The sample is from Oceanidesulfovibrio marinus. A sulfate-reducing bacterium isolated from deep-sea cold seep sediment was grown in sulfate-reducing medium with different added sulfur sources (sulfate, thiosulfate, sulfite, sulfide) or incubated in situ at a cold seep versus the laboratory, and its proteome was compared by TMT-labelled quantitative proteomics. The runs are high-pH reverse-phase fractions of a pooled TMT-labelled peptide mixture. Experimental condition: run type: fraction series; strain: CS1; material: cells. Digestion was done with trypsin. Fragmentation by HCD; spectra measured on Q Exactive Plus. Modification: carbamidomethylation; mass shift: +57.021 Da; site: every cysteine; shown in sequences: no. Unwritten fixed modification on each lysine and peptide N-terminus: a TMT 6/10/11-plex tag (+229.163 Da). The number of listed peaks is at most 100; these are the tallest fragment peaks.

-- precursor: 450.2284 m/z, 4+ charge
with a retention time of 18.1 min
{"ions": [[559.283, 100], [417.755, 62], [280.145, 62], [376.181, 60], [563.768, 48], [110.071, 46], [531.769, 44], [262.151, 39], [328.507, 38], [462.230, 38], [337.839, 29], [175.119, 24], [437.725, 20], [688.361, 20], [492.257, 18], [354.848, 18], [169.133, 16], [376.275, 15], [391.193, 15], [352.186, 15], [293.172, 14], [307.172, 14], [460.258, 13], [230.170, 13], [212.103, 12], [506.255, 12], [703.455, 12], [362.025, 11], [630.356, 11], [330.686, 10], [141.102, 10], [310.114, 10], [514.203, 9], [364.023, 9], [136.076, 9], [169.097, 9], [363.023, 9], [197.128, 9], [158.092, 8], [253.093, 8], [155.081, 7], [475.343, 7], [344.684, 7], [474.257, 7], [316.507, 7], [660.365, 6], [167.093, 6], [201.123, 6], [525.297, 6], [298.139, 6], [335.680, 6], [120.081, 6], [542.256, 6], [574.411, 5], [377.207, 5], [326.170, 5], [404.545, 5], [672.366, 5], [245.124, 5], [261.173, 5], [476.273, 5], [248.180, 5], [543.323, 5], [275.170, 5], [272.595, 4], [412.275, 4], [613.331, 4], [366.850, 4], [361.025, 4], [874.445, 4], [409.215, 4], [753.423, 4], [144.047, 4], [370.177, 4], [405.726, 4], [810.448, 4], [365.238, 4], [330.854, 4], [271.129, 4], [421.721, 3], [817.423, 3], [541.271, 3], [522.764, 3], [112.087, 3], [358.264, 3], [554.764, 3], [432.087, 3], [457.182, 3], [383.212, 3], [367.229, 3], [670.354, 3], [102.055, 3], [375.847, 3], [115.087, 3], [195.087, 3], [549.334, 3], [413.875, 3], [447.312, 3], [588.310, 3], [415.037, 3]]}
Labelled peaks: 175.119 -> y1 +R, 262.151 -> y2 +S, 391.193 -> y3 +E, 462.230 -> y4 +A, 559.283 -> y5 +P, 280.145 -> y5++, 672.366 -> y6 +L, 377.207 -> b1 +M(+15.99), 476.273 -> b2 +V, 613.331 -> b3 +H, 307.172 -> b3++, 670.354 -> b4 +G, 335.680 -> b4++, 817.423 -> b5 +F, 409.215 -> b5++, 874.445 -> b6 +G, 437.725 -> b6++, 506.255 -> b7++ +H, 337.839 -> b7+++, 563.768 -> b8++ +D, 376.181 -> b8+++, 413.875 -> b9+++ +L, 158.092 -> y1-NH3, 245.124 -> y2-NH3, 541.271 -> y5-H2O, 542.256 -> y5-NH3, 412.275 -> b2-CH4SO, 549.334 -> b3-CH4SO, 753.423 -> b5-CH4SO, 810.448 -> b6-CH4SO, 554.764 -> b8-H2O++, 141.102 -> PA-CO internal, 167.093 -> HG-CO internal, 169.097 -> PA internal, 195.087 -> HG internal, 253.093 -> HD internal, 298.139 -> PAE internal, 310.114 -> GHD internal, 326.170 -> DLP internal, 457.182 -> FGHD internal, 102.055 -> Imm-E, 110.071 -> Imm-H, 112.087 -> Imm-R-NH3, 120.081 -> Imm-F, 230.170 -> whole tag
Matches:
* M(+15.99)VHGFGHDLPAESR - almost certain
PTMs: oxidation on M1 | Molecular formula: C75[13C]4H121N22[15N]O23S | Matched intensity: 56% | Cleavages seen: 13 of 13 | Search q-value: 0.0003 | Neutral mass: 1796.884 Da | Specificity: one end was not made by the enzyme | Stretches of unproven order: none